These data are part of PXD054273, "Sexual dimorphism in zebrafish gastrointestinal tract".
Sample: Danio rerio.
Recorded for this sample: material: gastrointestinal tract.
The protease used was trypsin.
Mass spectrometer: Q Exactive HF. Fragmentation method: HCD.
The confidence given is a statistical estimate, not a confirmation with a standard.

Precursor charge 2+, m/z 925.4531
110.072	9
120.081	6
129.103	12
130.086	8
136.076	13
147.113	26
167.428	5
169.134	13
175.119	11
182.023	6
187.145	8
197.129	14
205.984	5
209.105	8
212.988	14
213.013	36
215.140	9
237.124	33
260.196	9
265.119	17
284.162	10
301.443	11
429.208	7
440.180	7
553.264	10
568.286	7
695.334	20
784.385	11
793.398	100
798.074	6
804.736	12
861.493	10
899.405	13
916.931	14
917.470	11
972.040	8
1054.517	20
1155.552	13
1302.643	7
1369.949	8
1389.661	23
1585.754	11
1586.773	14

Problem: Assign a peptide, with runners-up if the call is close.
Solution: TYPVSFTHDDLAENLK
Match confidence: 99%

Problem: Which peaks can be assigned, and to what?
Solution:
- y1, 147.113
- y2, 260.196
- y8, 917.470
- y9, 1054.517
- y10, 1155.552
- y11, 1302.643
- y12, 1389.661
- y14, 1585.754
- y14^2, 793.398
- b2, 265.119
- b6, 695.334
- y1-18, 129.103
- y1-17, 130.086
- y14-18^2, 784.385
- a2, 237.124
- parent-17^2, 916.931
- int PV-28, 169.134
- int PV, 197.129
- int PVS, 284.162
- imm. H, 110.072
- imm. F, 120.081
- imm. Y, 136.076

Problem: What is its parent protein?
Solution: UDP-glucuronosyltransferase (ugt1a1, F1QAF6), residues 76 to 91.

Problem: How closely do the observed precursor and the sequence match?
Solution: The calculated m/z comes out at 925.4520, for an error of +1.2 ppm.

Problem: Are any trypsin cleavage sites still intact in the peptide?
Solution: None present.